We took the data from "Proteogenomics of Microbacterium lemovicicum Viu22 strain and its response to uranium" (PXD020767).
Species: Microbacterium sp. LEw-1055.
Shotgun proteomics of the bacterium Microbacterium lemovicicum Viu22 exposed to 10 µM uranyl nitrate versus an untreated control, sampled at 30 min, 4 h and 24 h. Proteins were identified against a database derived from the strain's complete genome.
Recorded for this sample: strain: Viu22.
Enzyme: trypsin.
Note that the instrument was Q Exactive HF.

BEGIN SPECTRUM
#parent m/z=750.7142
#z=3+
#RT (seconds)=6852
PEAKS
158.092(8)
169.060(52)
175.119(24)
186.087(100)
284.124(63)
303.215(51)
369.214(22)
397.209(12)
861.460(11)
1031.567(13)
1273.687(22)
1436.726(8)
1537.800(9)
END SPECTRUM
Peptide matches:
- GQMPADITYEIAVQMLADKR	good
Modifications: none
Calculated mass: 2249.1184 Da
Bond coverage: 7 of 19
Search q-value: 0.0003
Peak assignments:
| m/z | ion |
|---|---|
| 175.119 | y1 |
| 303.215 | y2 |
| 861.460 | y7 |
| 1031.567 | y9 |
| 1273.687 | y11 |
| 1537.800 | y13 |
| 186.087 | b2 |
| 169.060 | b2-NH3 |
| 158.092 | a2 |
| 284.124 | internal-PAD |
| 397.209 | internal-PADI |